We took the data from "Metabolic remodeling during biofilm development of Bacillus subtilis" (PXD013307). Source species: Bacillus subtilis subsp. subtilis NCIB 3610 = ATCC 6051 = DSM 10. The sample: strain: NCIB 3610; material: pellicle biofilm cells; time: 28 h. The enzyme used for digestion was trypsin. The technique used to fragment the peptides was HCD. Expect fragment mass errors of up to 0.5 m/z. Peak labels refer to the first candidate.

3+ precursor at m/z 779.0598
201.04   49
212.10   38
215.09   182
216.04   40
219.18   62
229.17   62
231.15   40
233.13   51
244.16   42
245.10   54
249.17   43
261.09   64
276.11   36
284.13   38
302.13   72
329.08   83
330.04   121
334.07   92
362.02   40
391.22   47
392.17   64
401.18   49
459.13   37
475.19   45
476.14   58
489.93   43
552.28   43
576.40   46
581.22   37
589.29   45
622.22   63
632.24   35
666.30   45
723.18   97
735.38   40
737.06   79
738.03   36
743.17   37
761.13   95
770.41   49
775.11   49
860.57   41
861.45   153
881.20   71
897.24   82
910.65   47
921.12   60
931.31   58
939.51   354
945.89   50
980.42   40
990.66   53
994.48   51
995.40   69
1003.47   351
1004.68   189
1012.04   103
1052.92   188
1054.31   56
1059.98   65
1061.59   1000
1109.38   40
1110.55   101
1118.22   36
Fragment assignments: 329.08 [y3]; 723.18 [y12++]; 1003.47 [y17++]; 215.09 [b2]; 330.04 [b3]; 459.13 [b4]; 1052.92 [b18++]; 302.13 [a3]
Proposed sequence: TLDEGVFEFRDLLRGEEPNV (prob. 99%)
Calculated mass: 2334.1492 Da; Error: +3.6 ppm; Bond coverage: 6 of 19; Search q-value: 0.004; Species: Bacillus subtilis